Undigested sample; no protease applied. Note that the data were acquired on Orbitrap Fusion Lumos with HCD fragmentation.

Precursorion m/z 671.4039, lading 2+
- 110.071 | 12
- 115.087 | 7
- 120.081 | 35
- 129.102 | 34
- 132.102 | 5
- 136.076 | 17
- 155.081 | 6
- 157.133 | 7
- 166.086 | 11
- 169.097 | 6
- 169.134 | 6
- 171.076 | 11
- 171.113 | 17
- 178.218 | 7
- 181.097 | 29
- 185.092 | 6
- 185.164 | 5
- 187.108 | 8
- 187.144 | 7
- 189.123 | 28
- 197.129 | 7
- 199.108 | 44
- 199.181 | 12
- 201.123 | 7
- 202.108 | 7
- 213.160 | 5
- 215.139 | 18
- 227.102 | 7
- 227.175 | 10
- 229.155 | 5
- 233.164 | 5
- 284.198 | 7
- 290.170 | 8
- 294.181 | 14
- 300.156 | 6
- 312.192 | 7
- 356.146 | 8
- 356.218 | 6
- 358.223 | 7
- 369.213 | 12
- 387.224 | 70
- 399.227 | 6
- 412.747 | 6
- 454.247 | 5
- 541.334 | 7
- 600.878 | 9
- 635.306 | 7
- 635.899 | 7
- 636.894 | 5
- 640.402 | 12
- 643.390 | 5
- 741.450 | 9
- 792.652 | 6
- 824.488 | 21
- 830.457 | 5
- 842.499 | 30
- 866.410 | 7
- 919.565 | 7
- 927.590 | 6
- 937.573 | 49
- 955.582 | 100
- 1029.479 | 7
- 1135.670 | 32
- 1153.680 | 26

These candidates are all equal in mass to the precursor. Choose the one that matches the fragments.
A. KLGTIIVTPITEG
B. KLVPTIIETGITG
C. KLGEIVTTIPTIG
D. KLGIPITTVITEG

Candidate C: KLGEIVTTIPTIG. The counts of b and y ions that match are 0 for A, 1 for B, 9 for C and 0 for D.

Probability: 99%
Ions assigned: y2 (189.12); y3 (290.17); y4 (387.22); b5 (541.33); b6 (640.40); b7 (741.45); b8 (842.50); b9 (955.58); b11 (1153.68); y2-18 (171.11); y4-18 (369.21); b6-17(2+) (312.19); b8-18 (824.49); b8-18(2+) (412.75); b9-18 (937.57); b11-18 (1135.67); a9 (927.59); int(PT-18) (181.10); int(IV-28) (185.16); int(TI-28) (187.14); int(TI-18) (197.13); int(PT) (199.11); int(VT) (201.12); int(IV) (213.16); int(TI) (215.14); int(LGE) (300.16)